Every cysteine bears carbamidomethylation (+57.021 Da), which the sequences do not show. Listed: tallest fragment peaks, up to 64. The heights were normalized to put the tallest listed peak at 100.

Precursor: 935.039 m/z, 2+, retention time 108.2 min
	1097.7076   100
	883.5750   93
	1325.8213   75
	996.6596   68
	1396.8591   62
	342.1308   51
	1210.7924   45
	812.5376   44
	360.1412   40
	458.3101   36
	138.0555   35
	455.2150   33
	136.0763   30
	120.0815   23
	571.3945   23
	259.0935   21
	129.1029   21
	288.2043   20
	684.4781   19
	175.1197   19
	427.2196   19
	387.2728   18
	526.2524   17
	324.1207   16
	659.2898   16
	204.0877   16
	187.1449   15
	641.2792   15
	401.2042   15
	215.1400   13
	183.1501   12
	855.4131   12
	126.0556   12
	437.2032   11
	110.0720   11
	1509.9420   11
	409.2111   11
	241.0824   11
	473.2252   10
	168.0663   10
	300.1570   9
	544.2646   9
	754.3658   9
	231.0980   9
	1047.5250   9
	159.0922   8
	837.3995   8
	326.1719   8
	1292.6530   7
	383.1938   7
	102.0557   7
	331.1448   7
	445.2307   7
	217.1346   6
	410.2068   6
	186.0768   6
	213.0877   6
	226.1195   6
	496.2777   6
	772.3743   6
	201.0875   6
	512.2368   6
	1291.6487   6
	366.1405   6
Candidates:
1) EETLADLTLAQLLAVLR	very high
PTMs: none | Calculated mass: 1868.0619 Da | Explained intensity: 74%
Fragment ions: a1 (102.06); y1 (175.12); internal-TL-CO (187.14); internal-TL (215.14); a2 (231.10); b2-H2O (241.08); b2 (259.09); y2 (288.20); internal-LAD (300.16); b3-H2O (342.13); b3 (360.14); y3 (387.27); internal-TLAD (401.20); a4 (445.23); b4-H2O (455.22); y4 (458.31); b4 (473.23); b5-H2O (526.25); b5 (544.26); y5 (571.39); b6-H2O (641.28); b6 (659.29); y6 (684.48); b7-H2O (754.37); b7 (772.37); y7 (812.54); b8-H2O (855.41); y8 (883.58); y9 (996.66); y10 (1097.71); y11 (1210.79); y12 (1325.82); y13 (1396.86); y14 (1509.94)

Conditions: The specimen is from Homo sapiens. Conditions of this sample: material: kidney tissue; method: LC-MS/MS, Q Exactive HF. Protein cleavage by trypsin. Peptides were fragmented with HCD.